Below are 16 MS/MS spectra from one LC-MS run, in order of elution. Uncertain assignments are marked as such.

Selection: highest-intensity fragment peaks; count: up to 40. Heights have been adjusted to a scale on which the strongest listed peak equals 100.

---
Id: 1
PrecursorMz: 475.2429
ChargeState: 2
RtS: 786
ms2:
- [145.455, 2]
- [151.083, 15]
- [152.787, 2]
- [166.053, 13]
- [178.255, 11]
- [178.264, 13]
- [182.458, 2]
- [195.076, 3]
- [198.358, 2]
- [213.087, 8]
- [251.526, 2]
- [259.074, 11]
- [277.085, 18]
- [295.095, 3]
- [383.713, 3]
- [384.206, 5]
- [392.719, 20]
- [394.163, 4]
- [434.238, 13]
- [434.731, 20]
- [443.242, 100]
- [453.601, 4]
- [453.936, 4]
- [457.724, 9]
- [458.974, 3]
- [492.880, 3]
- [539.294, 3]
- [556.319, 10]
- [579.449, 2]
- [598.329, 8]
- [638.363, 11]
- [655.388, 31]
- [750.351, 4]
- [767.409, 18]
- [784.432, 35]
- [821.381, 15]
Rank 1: KAREAVEM(+15.99)
Estimated confidence: probable
Chemical formula: C38H68N12O14S
Calculated monoisotopic mass: 948.4699 Da
Cleavages seen: 5 of 7
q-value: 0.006
From protein: SNW domain-containing protein 1 (SNW1, Q13573)
Protein positions: 297-304
Order not fixed by the main ion series: R3-A5
Interpreted peaks: 443.24 is precursor-CH4SO(2+); 784.43 is b7; 655.39 is b6; 392.72 is b7(2+); 277.09 is y2-H2O; 767.41 is b7-NH3; 821.38 is y7; 166.05 is y1; 638.36 is b6-NH3; 556.32 is b5; 384.21 is b7-NH3(2+); 750.35 is y6; 394.16 is y3; 539.29 is b5-NH3; 383.71 is b7-H2O(2+); 295.10 is y2

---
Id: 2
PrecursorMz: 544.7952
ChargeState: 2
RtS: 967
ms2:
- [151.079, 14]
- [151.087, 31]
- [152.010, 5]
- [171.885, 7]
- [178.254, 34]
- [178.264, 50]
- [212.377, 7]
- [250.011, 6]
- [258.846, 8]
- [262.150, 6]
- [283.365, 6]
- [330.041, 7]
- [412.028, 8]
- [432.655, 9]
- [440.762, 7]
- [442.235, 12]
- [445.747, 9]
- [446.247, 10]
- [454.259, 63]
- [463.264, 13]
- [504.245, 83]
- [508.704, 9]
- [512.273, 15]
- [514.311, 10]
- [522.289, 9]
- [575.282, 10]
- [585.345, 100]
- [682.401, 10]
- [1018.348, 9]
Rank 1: RTKQAPPQY
Estimated confidence: probable
Chemical formula: C48H77N15O14
Calculated monoisotopic mass: 1087.5774 Da
Cleavages seen: 4 of 8
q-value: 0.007
From protein: Multivesicular body subunit 12B (MVB12B, Q9H7P6)
Protein positions: 168-176
Order not fixed by the main ion series: R1-Q4, P7-Q8
Interpreted peaks: 585.35 is b5; 504.25 is y4; 454.26 is b8(2+); 575.28 is y5; 514.31 is b4; 682.40 is b6; 445.75 is b8-NH3(2+)

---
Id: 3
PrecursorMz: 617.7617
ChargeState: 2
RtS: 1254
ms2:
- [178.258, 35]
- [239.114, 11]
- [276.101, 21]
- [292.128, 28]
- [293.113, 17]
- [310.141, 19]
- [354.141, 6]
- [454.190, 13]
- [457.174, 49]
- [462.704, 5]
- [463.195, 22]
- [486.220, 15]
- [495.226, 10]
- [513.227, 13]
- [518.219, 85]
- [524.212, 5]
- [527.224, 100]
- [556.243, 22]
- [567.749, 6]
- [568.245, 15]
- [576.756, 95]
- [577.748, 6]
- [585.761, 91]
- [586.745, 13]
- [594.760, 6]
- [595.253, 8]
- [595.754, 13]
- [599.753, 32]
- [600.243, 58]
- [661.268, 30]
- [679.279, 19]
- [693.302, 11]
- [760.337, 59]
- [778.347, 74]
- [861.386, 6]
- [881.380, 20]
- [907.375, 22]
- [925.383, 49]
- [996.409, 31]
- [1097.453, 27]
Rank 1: no confident match

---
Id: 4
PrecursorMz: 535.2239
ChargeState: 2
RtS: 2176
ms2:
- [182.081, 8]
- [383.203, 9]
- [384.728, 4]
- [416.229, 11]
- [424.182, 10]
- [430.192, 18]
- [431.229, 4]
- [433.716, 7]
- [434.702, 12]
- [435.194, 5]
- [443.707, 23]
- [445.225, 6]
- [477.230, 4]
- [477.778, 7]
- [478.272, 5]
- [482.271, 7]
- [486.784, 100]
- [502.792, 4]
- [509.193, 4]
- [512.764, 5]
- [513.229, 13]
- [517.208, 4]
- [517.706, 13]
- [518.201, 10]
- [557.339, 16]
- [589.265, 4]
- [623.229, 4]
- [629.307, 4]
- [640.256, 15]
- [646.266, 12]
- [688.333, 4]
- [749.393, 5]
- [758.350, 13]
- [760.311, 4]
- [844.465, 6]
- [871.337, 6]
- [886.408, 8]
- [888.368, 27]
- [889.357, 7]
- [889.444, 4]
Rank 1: SNDDLTNAGY
Estimated confidence: possible
Interpreted peaks: 888.37 is b9; 646.27 is b6; 424.18 is y4; 182.08 is y1; 871.34 is b9-NH3; 760.31 is b7
Probable second peptide in the scan: ALQEM(+15.99)VHQV (2+), giving 383.20 is y3; 482.27 is y4; 589.27 is b5; 629.31 is y5; 688.33 is b6; 758.35 is y6; 886.41 is y7

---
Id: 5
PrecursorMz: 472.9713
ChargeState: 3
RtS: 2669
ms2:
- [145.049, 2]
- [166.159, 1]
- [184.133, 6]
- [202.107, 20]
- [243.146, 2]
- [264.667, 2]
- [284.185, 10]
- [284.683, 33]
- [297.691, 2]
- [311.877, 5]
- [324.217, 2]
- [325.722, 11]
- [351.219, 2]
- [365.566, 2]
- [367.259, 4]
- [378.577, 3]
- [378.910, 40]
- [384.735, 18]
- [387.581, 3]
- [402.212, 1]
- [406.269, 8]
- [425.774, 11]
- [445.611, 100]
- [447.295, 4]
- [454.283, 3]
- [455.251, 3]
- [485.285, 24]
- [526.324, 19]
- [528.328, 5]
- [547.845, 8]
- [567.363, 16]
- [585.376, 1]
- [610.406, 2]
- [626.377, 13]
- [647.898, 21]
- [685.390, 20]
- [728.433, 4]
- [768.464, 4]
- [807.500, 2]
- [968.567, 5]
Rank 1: no confident match

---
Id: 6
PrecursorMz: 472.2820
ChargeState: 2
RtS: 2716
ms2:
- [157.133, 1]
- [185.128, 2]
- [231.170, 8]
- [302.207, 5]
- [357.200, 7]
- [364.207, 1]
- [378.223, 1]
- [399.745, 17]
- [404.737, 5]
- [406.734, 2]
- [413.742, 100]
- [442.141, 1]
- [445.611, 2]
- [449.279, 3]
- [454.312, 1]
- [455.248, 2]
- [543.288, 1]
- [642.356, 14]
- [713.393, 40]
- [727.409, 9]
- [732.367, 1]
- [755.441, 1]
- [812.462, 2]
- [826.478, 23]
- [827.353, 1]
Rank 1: IRSDAVALV
Estimated confidence: probable
Runners-up: VSREAVALV (unlikely)
Chemical formula: C41H74N12O13
Calculated monoisotopic mass: 942.5498 Da
Cleavages seen: 4 of 8
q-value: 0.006
From protein: Peroxisomal acyl-coenzyme A oxidase 1 (ACOX1, Q15067)
Protein positions: 599-607
Order not fixed by the main ion series: I1-A5
Interpreted peaks under the best match: 413.74 is b8(2+); 713.39 is b7; 826.48 is b8; 642.36 is b6; 231.17 is y2; 357.20 is b7(2+); 404.74 is b8-H2O(2+); 302.21 is y3; 812.46 is y8-H2O; 185.13 is int(AL); 406.73 is y8-H2O(2+); 157.13 is int(AL-CO); 543.29 is b5

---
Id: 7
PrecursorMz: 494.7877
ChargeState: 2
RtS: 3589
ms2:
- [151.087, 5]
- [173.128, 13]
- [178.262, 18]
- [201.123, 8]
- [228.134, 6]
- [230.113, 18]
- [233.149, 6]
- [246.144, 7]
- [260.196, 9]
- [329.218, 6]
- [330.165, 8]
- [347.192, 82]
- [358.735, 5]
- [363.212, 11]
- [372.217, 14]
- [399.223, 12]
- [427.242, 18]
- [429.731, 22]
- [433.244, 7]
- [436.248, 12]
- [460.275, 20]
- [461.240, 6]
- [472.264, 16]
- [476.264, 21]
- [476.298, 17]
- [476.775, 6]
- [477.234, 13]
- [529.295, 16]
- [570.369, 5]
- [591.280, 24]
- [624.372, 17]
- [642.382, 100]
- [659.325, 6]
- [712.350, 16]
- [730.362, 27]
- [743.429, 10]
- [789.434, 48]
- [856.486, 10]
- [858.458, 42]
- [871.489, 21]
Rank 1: QTSLVLTQV
Estimated confidence: probable
Runners-up: QLSTVITQV (unlikely)
Chemical formula: C43H77N11O15
Calculated monoisotopic mass: 987.5601 Da
Cleavages seen: 5 of 8
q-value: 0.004
From protein: Zinc fingers and homeoboxes protein 2 (ZHX2, Q9Y6X8)
Protein positions: 373-381
Order not fixed by the main ion series: Q1-T2, S3-V5
Interpreted peaks under the best match: 642.38 is b6; 347.19 is y3; 871.49 is b8; 460.28 is y4; 230.11 is b2; 624.37 is b6-H2O; 529.30 is b5; 173.13 is int(SL-CO); 743.43 is b7; 201.12 is int(SL); 330.17 is y3-NH3; 246.14 is y2; 228.13 is y2-H2O

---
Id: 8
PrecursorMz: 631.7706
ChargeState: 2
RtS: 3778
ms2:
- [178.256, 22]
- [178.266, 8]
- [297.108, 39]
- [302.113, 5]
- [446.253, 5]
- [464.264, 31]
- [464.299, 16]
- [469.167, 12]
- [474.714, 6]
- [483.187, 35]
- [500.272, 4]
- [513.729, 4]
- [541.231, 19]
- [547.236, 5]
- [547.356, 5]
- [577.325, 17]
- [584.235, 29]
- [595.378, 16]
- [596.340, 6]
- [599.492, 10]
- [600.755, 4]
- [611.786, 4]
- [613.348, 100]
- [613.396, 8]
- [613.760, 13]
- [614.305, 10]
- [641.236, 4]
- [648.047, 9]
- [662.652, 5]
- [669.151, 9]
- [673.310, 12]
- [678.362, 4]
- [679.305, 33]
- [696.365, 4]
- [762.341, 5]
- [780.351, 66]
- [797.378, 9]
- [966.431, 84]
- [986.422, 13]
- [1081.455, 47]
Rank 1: HTDDPLTWDY
Estimated confidence: probable
Chemical formula: C57H75N13O20
Calculated monoisotopic mass: 1261.5251 Da
Cleavages seen: 5 of 9
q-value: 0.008
From protein: U3 small nucleolar RNA-associated protein 6 homolog (UTP6, Q9NYH9)
Protein positions: 267-276
Order not fixed by the main ion series: H1-D4, P5-L6
Interpreted peaks: 966.43 is b8; 780.35 is b7; 1081.46 is b9; 297.11 is y2; 483.19 is y3; 679.31 is b6; 584.24 is y4; 541.23 is b9(2+); 469.17 is b4; 474.71 is b8-H2O(2+); 302.11 is int(WD); 762.34 is b7-H2O

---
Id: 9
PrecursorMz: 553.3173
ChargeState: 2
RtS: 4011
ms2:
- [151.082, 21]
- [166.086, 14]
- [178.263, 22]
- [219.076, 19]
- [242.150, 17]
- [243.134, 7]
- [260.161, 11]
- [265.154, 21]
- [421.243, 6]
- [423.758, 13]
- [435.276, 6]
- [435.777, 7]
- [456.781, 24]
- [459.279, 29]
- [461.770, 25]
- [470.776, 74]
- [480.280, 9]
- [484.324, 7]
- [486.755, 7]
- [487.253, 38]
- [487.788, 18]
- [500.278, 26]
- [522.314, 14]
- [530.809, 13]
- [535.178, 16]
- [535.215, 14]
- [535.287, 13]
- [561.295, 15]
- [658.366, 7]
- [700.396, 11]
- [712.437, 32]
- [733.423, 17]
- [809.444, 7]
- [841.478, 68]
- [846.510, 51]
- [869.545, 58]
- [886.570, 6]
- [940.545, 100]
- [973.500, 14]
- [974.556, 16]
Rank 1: LTLREVEVF
Estimated confidence: likely
Interpreted peaks: 940.55 is b8; 470.78 is b8(2+); 841.48 is b7; 712.44 is b6; 461.77 is b8-H2O(2+); 265.15 is y2; 166.09 is y1; 484.32 is b4; 421.24 is b7(2+)

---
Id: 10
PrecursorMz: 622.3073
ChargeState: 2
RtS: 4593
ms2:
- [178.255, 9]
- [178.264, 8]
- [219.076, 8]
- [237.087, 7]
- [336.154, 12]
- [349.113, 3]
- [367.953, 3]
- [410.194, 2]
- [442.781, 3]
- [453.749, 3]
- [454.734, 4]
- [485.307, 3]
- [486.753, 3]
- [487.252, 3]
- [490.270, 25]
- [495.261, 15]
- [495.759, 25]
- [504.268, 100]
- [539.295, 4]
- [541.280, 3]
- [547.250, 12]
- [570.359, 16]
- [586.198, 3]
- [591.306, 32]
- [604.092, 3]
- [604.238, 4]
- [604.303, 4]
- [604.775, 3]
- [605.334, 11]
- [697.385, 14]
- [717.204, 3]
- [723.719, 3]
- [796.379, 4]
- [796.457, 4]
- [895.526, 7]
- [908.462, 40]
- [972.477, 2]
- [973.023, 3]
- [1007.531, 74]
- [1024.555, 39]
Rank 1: no reliable match

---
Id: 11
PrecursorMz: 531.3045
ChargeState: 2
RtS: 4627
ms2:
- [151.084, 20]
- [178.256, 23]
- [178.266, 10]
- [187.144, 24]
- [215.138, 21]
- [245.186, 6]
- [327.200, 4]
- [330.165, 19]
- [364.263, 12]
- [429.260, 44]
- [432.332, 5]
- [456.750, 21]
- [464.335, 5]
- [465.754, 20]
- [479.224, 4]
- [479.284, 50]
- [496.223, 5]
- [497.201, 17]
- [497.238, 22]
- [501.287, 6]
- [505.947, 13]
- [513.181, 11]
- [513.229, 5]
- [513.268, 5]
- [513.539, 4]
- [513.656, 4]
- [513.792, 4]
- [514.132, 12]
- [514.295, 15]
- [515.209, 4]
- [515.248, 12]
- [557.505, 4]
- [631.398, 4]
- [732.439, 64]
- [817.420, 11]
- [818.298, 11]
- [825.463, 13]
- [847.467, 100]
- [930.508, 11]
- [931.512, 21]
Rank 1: TLDPRSFLL
Estimated confidence: probable
Chemical formula: C49H80N12O14
Calculated monoisotopic mass: 1060.5917 Da
Cleavages seen: 5 of 8
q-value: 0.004
From protein: Proteinase-activated receptor 1 (F2R, P25116)
Protein positions: 37-45
Order not fixed by the main ion series: T1-L2, P4-R5, S6-F7
Interpreted peaks: 847.47 is y7; 732.44 is y6; 479.28 is y4; 187.14 is a2; 456.75 is b8-H2O(2+); 215.14 is b2; 465.75 is b8(2+); 330.17 is b3; 817.42 is b7; 930.51 is b8; 245.19 is y2

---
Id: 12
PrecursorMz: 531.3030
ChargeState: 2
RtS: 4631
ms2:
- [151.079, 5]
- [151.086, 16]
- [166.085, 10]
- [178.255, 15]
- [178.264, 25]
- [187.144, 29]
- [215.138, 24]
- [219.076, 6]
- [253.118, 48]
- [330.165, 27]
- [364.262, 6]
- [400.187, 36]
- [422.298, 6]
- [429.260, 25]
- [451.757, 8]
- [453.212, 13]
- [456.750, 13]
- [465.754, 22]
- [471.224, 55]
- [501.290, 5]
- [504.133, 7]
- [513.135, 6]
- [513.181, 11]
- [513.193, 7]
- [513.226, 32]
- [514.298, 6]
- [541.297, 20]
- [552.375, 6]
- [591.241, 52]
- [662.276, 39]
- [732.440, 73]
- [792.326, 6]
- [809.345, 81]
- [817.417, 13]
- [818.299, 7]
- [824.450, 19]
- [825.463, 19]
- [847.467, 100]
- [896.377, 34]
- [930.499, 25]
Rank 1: not identified
Some peaks fit a peptide that may have been co-isolated: EEFGQAFSF (2+), giving 166.09 is y1; 253.12 is y2; 400.19 is y3; 471.22 is y4; 591.24 is b5; 662.28 is b6; 809.35 is b7; 896.38 is b8

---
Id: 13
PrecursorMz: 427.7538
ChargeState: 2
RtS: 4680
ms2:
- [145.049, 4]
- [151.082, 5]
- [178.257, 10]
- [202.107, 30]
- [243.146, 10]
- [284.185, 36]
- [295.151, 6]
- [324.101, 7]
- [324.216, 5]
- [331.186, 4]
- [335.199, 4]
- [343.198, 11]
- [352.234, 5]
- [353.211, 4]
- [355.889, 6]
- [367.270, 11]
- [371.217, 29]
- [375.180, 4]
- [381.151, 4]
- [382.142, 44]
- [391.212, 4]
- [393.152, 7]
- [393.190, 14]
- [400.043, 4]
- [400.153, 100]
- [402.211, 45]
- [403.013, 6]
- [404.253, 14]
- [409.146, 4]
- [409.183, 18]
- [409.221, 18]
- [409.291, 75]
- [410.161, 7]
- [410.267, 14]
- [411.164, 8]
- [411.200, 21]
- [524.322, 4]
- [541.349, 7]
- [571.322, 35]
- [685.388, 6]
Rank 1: no reliable match

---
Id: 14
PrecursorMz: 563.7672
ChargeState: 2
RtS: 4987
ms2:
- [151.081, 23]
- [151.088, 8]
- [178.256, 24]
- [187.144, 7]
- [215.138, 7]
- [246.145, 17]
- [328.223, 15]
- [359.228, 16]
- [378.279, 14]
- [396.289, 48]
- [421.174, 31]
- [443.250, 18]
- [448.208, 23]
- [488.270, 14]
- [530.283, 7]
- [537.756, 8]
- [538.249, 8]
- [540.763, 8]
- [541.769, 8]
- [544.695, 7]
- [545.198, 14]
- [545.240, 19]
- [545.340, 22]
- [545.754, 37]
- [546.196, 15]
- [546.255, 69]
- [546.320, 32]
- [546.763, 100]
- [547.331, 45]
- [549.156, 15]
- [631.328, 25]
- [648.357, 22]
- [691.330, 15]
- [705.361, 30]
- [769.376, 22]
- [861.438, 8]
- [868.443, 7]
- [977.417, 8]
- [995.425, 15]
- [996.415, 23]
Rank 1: no confident match

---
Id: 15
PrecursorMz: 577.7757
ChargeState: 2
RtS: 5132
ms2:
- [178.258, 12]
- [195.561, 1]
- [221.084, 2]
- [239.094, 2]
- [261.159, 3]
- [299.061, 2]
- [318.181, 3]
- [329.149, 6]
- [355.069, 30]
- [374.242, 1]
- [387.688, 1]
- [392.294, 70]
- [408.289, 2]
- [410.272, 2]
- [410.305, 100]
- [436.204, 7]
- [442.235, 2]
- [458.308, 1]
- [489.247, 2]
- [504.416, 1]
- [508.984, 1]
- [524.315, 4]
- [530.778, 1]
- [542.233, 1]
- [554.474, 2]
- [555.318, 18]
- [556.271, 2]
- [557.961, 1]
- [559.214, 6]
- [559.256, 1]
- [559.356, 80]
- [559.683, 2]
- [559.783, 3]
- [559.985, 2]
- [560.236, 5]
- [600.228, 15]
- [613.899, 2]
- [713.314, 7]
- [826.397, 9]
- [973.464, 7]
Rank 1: YSEGYLLFY
Estimated confidence: probable
Chemical formula: C58H75N9O16
Calculated monoisotopic mass: 1153.5332 Da
Cleavages seen: 4 of 8
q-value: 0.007
From protein: Ubiquitin carboxyl-terminal hydrolase 51 (USP51, Q70EK9)
Protein positions: 695-703
Order not fixed by the main ion series: Y1-Y5
Interpreted peaks: 555.32 is y4; 600.23 is b5; 826.40 is b7; 973.46 is b8; 713.31 is b6; 329.15 is y2; 442.24 is y3

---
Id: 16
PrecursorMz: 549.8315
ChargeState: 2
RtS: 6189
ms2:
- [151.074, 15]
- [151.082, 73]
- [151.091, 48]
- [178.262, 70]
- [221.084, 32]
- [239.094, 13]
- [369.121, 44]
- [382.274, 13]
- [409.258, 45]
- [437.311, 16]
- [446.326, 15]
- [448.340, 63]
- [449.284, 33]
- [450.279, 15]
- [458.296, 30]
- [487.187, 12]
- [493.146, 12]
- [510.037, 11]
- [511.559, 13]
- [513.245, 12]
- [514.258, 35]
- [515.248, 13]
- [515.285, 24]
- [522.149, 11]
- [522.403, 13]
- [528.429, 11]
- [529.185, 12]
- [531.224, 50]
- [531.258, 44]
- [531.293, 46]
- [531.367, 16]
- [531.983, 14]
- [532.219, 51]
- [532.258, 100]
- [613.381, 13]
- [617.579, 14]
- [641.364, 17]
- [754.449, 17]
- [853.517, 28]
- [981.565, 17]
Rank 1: ILIDWLVQV
Estimated confidence: probable
Chemical formula: C54H87N11O13
Calculated monoisotopic mass: 1097.6485 Da
Cleavages seen: 3 of 8
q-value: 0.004
From protein: G2/mitotic-specific cyclin-B1 (CCNB1, P14635)
Protein positions: 204-212
Order not fixed by the main ion series: I1-W5, Q8-V9
Interpreted peaks: 458.30 is y4; 853.52 is b7; 641.36 is b5; 754.45 is b6

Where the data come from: The material is from Homo sapiens. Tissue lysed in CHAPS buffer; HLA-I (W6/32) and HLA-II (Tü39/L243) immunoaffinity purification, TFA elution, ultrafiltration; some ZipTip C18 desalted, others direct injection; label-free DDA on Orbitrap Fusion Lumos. Experimental condition: material: brain tumor tissue; clinical group: medulloblastoma; extract: HLA class I immunoprecipitation (W6/32). Protease digestion: not performed. Fragmentation by CID; spectra measured on Orbitrap Fusion Lumos.